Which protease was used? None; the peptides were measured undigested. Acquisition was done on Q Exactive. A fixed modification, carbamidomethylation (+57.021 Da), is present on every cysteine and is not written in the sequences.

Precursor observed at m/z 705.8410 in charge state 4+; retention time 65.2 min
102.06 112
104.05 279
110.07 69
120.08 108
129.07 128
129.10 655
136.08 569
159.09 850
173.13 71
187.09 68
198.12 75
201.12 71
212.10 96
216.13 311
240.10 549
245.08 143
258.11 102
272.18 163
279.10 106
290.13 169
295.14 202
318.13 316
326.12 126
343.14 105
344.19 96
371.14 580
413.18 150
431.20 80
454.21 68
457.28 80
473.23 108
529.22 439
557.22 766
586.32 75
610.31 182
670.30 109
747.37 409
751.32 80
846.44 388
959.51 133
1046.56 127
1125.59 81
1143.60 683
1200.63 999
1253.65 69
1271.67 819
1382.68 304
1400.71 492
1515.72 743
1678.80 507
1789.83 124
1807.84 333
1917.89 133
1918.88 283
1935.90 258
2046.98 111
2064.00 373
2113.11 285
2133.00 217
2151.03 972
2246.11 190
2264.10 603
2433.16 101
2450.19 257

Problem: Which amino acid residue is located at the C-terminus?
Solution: Phenylalanine, F.

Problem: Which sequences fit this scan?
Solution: [-17.0265]-QQMWISKQEYDEAGPSIVHRKCF
Estimated confidence: 0.90

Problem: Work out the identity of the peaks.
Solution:
E immonium	102.06
M immonium	104.05
H immonium	110.07
F immonium	120.08
internal-AG	129.07
Y immonium	136.08
W immonium	159.09
internal-IS-CO	173.13
internal-SK-H2O	198.12
internal-IS	201.12
a2	212.10
internal-SK	216.13
b2	240.10
internal-DE	245.08
internal-QE	258.11
internal-YD	279.10
internal-MW-CO	290.13
internal-MW	318.13
y2	326.12
a3	343.14
internal-SKQ	344.19
b3	371.14
y3	454.21
internal-ISKQ	457.28
internal-SKQE	473.23
a4	529.22
b4	557.22
y4	610.31
b5	670.30
y5	747.37
y6	846.44
y8	1046.56
y9-H2O	1125.59
y10	1200.63
y11-H2O	1253.65
y11	1271.67
y12	1400.71
y13	1515.72
y14	1678.80
y15-H2O	1789.83
y15	1807.84
y16-H2O	1917.89
y16-NH3	1918.88
y16	1935.90
y17-NH3	2046.98
y17	2064.00
y18-H2O	2133.00
y18	2151.03
y19-H2O	2246.11
y19	2264.10
y20-NH3	2433.16
y20	2450.19

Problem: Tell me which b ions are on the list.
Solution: b2, b3, b4 and b5.

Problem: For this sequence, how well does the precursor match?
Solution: Calc. m/z 705.8363, error +6.7 ppm.

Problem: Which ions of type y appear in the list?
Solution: y2, y3, y4, y5, y6, y8, y10, y11, y12, y13, y14, y15, y16, y17, y18, y19 and y20.

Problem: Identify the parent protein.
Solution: Actin, aortic smooth muscle (Acta2, P62737), residues 355 to 377 (not unique: other genes encoding it, 1).